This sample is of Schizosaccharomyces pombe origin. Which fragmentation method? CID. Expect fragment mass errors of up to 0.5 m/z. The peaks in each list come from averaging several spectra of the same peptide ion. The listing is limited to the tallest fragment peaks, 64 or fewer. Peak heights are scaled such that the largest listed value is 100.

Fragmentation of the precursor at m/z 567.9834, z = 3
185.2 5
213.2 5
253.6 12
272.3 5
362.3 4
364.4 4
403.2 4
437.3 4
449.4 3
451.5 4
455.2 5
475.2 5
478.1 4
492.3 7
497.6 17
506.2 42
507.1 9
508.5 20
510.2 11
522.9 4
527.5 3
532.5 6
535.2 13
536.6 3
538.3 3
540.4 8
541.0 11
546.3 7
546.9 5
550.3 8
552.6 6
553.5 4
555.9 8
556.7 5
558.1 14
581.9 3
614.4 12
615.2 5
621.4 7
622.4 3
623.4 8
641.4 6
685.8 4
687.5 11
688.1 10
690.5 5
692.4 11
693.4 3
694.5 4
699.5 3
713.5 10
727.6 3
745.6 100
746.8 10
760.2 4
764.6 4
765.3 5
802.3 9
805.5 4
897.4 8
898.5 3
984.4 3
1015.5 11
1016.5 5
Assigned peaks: 272.3 y2, 506.2 y4, 253.6 y4^2+, 621.4 y5, 692.4 y6, 805.5 y7, 403.2 y7^2+, 1015.5 y9, 508.5 y9^2+, 614.4 y11^2+, 688.1 y12^2+, 745.6 y13^2+, 497.6 y13^3+, 802.3 y14^2+, 535.2 y14^3+, 213.2 b2, 475.2 b4, 687.5 b6, 897.4 b8, 764.6 b14^2+, 185.2 a2, 507.1 y4 M+1, 622.4 y5 M+1, 693.4 y6 M+1, 898.5 b8 M+1, 1016.5 y9 M+1
Ranking:
1) VLDM[Oxidation]VLPLLADPHPR (confident, 99%)
PTMs: oxidation on M4 | Calculated monoisotopic mass: 1700.9284 Da | Cleavages seen: 11 of 14 | From protein: Importin subunit beta-3 (sal3, O74476) | Location: 413-427 | Organism: Schizosaccharomyces pombe | Order not shown by the fragments: V5-L6, P7-L8, P12-H13